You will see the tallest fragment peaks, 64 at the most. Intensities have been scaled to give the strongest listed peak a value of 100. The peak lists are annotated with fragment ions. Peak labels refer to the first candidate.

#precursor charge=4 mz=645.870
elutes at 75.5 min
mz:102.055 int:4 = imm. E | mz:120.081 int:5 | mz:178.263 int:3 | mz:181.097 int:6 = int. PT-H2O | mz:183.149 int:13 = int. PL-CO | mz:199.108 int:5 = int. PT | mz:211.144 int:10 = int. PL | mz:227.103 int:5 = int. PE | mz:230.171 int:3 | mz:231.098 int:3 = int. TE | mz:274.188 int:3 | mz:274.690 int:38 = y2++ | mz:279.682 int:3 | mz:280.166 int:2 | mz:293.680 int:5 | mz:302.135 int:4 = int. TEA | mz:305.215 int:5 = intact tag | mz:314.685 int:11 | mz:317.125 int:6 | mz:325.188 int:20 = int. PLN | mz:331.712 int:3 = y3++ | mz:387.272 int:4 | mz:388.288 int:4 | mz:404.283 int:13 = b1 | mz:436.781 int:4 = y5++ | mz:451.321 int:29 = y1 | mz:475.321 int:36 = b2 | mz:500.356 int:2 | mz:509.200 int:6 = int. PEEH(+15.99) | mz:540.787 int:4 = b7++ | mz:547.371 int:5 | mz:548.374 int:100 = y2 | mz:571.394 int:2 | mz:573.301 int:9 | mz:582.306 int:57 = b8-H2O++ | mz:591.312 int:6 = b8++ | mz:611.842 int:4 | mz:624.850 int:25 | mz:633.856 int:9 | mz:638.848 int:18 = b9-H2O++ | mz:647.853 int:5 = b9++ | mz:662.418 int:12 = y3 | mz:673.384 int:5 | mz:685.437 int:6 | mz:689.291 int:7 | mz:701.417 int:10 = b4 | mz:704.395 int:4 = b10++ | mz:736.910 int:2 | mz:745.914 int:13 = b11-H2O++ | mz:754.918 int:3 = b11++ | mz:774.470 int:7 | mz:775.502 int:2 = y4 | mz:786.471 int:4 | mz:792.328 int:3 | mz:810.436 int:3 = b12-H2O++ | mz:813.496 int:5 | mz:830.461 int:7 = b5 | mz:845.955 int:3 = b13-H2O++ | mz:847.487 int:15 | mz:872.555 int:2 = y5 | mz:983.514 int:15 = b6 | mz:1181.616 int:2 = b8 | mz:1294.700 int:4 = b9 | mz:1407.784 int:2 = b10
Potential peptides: {"(+304.21)-VAPEEH(+15.99)PTLLTEAPLNPK(+304.21)": 0.90}
Modifications: a TMTpro tag on the N-terminus, oxidation on H6 and a TMTpro tag on K18
Chemical formula: C104[13C]14H192N24[15N]4O35
Calculated monoisotopic mass: 2579.4456 Da
Share of listed intensity explained: 75%

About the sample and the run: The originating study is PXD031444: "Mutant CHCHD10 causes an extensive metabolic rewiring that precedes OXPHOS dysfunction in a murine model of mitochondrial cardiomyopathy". The biological source of the sample is Mus musculus. Recorded for this sample: material: heart. Digestion of the proteins employed trypsin. Fragment spectra were generated by HCD and measured on Orbitrap Fusion Lumos.